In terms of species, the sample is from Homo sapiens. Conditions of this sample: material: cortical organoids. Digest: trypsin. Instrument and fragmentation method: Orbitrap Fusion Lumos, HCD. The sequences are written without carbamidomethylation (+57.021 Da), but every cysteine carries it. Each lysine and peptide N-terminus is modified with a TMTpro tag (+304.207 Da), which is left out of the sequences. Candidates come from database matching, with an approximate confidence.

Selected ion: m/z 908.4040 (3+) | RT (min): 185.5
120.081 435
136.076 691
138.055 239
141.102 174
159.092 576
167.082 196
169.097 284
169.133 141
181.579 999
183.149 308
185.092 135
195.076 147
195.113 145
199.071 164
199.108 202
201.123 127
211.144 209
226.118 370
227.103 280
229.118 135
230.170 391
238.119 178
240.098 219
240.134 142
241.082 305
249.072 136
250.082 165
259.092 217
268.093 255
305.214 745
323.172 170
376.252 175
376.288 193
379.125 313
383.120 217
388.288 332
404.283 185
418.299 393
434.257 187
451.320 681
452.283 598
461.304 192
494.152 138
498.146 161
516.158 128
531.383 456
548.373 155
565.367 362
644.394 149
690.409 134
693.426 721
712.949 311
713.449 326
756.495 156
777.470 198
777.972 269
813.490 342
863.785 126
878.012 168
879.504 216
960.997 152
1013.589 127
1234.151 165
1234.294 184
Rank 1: FIQWLKEAEEES(ph)S(ph)EDD - probable
PTMs: phosphorylation on S12 and phosphorylation on S13
Elemental formula: C101[13C]14H175N21[15N]4O46P2
Theoretical neutral mass: 2722.1949 Da
Precursor error: -1.7 ppm
Matched intensity: 28%
Bonds covered: 7 of 15
Neutral mass: 2722.190 Da
Order not shown by the fragments: L5-K6, A8-E14
Marked peaks: Imm-F at 120.081 | Imm-W at 159.092 | y2 at 249.072 | cleaved tag at 305.214 | b1 at 452.283 | b2 at 565.367 | b3 at 693.426 | b6 2+ at 712.949 | b6 2+ isotope at 713.449 | b7 2+ at 777.470 | b7 2+ isotope at 777.972 | b4 at 879.504